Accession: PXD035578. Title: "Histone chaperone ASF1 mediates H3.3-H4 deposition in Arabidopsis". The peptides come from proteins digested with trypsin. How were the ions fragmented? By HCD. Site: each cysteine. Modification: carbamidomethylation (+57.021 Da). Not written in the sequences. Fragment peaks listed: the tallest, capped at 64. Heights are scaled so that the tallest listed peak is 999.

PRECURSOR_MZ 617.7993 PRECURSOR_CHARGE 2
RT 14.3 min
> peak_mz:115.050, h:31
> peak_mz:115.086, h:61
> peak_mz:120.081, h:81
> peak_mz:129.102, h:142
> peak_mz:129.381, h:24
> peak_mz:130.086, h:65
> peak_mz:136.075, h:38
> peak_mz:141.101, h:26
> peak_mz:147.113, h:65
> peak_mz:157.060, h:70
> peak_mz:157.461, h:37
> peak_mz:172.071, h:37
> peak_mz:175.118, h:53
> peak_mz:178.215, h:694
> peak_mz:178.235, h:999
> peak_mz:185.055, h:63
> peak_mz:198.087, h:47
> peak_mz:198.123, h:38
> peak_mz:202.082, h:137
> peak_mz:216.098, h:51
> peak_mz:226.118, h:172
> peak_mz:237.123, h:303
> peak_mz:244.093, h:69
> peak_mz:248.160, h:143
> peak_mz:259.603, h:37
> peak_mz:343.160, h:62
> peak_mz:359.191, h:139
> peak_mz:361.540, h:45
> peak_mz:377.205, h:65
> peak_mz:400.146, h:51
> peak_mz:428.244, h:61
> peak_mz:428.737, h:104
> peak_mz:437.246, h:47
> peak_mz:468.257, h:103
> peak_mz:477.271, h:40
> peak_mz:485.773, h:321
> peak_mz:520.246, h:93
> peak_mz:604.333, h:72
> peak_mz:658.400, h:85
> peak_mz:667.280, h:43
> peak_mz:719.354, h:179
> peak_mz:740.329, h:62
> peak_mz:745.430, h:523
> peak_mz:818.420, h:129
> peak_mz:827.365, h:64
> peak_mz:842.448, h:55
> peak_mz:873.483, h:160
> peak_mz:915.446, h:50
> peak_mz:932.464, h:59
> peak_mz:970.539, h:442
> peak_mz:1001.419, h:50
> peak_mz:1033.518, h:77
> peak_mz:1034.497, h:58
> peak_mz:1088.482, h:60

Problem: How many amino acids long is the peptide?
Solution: The peptide is 11 residues long.

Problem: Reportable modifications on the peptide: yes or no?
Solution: No reportable modification.

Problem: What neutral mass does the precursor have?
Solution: First m/z − 1.00728, then × 2: 1233.584 Da.

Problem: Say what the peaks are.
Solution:
y(6) 719.354
y(2) 248.160
y(1)-18 129.102
y(3)-18 359.191
b(2) 202.082
y(7) 818.420
y(9) 1033.518
y(5) 604.333
y(1)-17 130.086
y(1) 147.113
y(3) 377.205
b(2)-17 185.055
b(10) 1088.482
y(8) 932.464
b(4)-17 400.146
y(8)-17 915.446

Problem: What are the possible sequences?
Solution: SNTNVDQVETK [almost certain, 99%]
Probable second peptide in the scan: TYPQSAGNIRK, charge 2, m/z 617.83; its peaks: y(6) 658.400, y(7) 745.430, y(8) 873.483, y(9) 970.539